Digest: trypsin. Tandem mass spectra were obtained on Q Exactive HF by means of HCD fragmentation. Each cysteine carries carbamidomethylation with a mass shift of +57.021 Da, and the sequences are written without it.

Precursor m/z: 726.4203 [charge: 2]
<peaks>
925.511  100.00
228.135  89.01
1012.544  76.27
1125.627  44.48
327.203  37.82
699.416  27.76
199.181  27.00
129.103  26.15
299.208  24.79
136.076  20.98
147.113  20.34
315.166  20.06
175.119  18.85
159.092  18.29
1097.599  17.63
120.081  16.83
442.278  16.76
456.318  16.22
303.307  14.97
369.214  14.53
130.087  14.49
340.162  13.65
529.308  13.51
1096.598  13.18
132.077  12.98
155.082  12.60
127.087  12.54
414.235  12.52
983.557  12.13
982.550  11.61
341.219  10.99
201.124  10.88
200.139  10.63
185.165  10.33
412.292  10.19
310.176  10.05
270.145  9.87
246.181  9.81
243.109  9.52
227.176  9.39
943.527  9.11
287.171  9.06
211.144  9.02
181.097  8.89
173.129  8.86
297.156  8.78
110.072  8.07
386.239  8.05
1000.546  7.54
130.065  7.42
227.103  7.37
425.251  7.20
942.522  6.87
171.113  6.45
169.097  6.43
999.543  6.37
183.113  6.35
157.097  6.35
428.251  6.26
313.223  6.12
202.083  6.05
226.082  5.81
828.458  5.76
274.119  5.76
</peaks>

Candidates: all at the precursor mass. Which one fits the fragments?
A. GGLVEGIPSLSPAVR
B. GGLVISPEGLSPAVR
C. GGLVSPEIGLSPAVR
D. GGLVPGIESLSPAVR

Choice B, GGLVISPEGLSPAVR. Per candidate, the matched b and y ions number 6 for A, 10 for B, 8 for C and 6 for D.

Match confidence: near certain
What each peak is:
ion	m/z
y1	175.119
y4	442.278
y5	529.308
y7	699.416
y8	828.458
y9	925.511
y10	1012.544
y11	1125.627
b3	228.135
b4	327.203
y4-NH3	425.251
a3	200.139
a4	299.208
internal-PA	169.097
internal-GL	171.113
internal-IS-CO	173.129
internal-IS-H2O	183.113
internal-IS	201.124
internal-PE	227.103
internal-LSPA	369.214